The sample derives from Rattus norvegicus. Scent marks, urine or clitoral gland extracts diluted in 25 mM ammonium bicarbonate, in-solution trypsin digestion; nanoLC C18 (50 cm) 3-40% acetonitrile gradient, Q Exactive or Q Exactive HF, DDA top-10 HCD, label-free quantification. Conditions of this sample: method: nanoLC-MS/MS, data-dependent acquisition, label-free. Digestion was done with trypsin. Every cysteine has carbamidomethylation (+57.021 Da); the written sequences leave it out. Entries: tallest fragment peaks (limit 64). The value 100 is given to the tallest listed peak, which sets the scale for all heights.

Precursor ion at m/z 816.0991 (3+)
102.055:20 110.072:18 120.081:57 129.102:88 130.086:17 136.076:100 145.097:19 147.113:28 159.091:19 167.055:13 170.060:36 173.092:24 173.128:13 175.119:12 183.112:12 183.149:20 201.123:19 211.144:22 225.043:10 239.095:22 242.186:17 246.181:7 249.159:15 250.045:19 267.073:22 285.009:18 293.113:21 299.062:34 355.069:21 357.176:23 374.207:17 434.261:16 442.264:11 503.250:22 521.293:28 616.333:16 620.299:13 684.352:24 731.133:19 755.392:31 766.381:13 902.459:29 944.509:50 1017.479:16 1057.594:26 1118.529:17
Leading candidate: LKAEPLYELVTATDFAYSSTVK
Est. probability: 99%
Modified residues: none; Formula: C113H176N24O36; Error: +3.1 ppm; Share of listed intensity explained: 71%; Bonds covered: 13 of 21; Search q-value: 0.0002; From protein: Complement component C8 beta chain (C8b, P55314); Residues: 464-485; Species: Rattus norvegicus; Observed mass: 2445.275 Da; Order not shown by the fragments: L1-K2, A3-E4, P5-E8, V10-A12, S19-T20
Explained peaks:
102.055 20 imm(E)
110.072 18 none
120.081 57 imm(F)
129.102 88 y1-H2O
130.086 17 y1-NH3
136.076 100 imm(Y)
145.097 19 internal-TA-CO
147.113 28 y1
159.091 19 none
167.055 13 none
170.060 36 none
173.092 24 internal-TA
173.128 13 internal-VT-CO
175.119 12 none
183.112 12 internal-VT-H2O
183.149 20 internal-PL-CO
201.123 19 internal-VT
211.144 22 internal-PL
225.043 10 none
239.095 22 none
242.186 17 b2
246.181 7 y2
249.159 15 none
250.045 19 none
267.073 22 none
285.009 18 none
293.113 21 internal-YE
299.062 34 none
355.069 21 none
357.176 23 none
374.207 17 internal-PLY
434.261 16 y4
442.264 11 b4
503.250 22 internal-EPLY
521.293 28 y5
616.333 16 internal-PLYEL
620.299 13 none
684.352 24 y6
731.133 19 none
755.392 31 y7
766.381 13 none
902.459 29 y8
944.509 50 b8
1017.479 16 y9
1057.594 26 b9
1118.529 17 y10